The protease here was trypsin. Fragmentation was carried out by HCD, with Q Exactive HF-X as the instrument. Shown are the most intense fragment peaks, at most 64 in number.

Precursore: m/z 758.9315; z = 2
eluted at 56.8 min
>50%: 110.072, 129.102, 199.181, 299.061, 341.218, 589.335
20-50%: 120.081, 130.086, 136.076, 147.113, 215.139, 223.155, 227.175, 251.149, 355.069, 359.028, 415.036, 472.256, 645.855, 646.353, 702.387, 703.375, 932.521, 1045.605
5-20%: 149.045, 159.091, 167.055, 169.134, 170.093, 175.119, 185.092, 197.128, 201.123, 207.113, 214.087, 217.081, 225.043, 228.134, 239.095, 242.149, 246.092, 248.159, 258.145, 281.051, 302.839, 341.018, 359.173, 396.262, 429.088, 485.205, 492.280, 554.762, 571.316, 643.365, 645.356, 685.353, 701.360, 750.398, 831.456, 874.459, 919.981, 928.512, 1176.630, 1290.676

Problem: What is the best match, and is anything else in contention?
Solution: ILNMLTKNPPFTK (99%)

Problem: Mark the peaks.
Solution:
147.113 y1
248.159 y2
492.280 y4
589.335 y5
703.375 y6
831.456 y7
932.521 y8
1045.605 y9
1176.630 y10
1290.676 y11
645.855 y11²⁺
702.387 y12²⁺
227.175 b2
341.218 b3
472.256 b4
928.512 b8
129.102 y1-H2O
130.086 y1-NH3
571.316 y5-H2O
685.353 y6-H2O
199.181 a2
197.128 internal LT-H2O
215.139 internal LT
228.134 internal LN
246.092 internal NM
359.173 internal LNM
120.081 imm. F
646.353 y11²⁺+i